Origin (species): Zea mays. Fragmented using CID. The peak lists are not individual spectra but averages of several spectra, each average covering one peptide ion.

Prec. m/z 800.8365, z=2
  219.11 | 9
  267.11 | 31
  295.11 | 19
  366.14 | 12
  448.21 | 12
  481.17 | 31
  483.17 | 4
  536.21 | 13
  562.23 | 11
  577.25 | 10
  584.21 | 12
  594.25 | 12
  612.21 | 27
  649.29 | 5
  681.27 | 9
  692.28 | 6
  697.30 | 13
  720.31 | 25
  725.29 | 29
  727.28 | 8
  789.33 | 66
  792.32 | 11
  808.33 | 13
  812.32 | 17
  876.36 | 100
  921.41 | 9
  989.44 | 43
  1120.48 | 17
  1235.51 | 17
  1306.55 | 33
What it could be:
1. YMADMLSPDEWDK: 99%
Modifications: none | Calculated monoisotopic mass: 1599.6585 Da | Share of listed intensity explained: 81% | Cleavages seen: 9 of 12
Annotation: {"448.21": "y3 +WDK", "577.25": "y4 +E", "692.28": "y5 +D", "789.33": "y6 +P", "876.36": "y7 +S", "989.44": "y8 +L", "1120.48": "y9 +M", "1235.51": "y10 +D", "1306.55": "y11 +A", "295.11": "b2 +YM", "366.14": "b3 +A", "481.17": "b4 +D", "612.21": "b5 +M", "725.29": "b6 +L", "812.32": "b7 +S", "267.11": "a2", "584.21": "a5", "697.30": "a6", "792.32": "precursor-17^2"}